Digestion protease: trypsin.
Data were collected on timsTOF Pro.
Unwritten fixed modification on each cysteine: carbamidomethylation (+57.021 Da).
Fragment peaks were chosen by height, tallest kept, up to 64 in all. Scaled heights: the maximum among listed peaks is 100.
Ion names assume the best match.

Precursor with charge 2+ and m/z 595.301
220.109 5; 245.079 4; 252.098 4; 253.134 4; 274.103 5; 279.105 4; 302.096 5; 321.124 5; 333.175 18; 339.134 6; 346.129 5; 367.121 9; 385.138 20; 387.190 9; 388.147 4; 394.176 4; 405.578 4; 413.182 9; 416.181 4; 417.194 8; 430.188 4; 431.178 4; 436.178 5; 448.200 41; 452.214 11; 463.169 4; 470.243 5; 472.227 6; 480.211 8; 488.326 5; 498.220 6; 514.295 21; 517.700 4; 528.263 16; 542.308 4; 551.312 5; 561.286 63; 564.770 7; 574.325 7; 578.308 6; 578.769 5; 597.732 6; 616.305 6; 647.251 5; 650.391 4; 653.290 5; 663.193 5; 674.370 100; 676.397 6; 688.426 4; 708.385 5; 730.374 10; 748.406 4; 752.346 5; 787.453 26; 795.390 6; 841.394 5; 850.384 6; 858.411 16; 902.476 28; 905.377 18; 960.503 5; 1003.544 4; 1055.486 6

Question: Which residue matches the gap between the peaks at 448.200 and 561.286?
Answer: Difference 113.086, in line with leucine or isoleucine (L/I) (residue mass 113.084).

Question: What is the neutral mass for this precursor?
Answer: It is 1188.587 Da, since (m/z − 1.00728) × 2 gives that value.

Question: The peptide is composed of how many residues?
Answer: A total of 11 residues.

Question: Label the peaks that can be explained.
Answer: y3 = 333.175, y4 = 448.200, y5 = 561.286, y6 = 674.370, y7 = 787.453, y8 = 902.476, y4-H2O = 430.188, y4-NH3 = 431.178, b4-H2O = 385.138, b5-H2O = 498.220, int. GTD = 274.103, int. DGE = 302.096

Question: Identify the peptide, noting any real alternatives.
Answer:
- EGTDLLLDGEK (near certain)

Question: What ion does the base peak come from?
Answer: Assignment for m/z 674.370: y6, i.e. the last 6 residues (LLDGEK), charge 1+.

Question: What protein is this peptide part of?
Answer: Complement C3 (LOC115208541, A0A674BNZ7, Salmo trutta), residues 1559 to 1569.

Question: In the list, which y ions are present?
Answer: y3, y4, y5, y6, y7 and y8.

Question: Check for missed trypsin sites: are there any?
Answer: The peptide contains none.